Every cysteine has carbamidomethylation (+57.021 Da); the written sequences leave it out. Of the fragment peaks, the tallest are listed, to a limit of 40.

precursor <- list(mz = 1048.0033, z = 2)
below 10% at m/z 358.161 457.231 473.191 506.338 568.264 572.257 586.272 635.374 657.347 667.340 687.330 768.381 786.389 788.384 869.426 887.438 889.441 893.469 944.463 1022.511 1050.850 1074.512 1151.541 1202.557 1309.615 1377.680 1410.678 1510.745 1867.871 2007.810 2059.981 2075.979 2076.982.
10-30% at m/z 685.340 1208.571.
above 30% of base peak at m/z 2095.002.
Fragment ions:
506.338 y4
635.374 y5
893.469 y7
1022.511 y8
1151.541 y9
1208.571 y10
1309.615 y11
1410.678 y12
869.426 y15²⁺
358.161 b3
457.231 b4
586.272 b5
685.340 b6
786.389 b7
887.438 b8
944.463 b9
1202.557 b11
568.264 b5-H2O
667.340 b6-H2O
768.381 b7-H2O
657.347 a6
2095.002 precursor
473.191 internal DEVE
Best hit: LDEVEVTTGEEEEEVIFK - near certain
Modified residues: none; Monoisotopic mass: 2093.9892 Da; Intensity explained: 83%; Bonds covered: 11 of 17; Precursor neutral mass: 2093.992 Da; Residues whose order the peaks leave open: L1-E3, V15-K18

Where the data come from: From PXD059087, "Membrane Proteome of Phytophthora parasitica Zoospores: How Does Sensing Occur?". The sample was taken from Phytophthora nicotianae. Sample details: material: zoospore cell body membrane fraction; time: zoospore stage; medium: V8 liquid medium, then 2% water agar for 7 days, zoospores released in water; extract: membrane-enriched (Mem-PER), SDS-PAGE gel band in-gel tryptic digest. The digest was prepared with trypsin. The mass spectrometer used for acquisition was timsTOF Pro.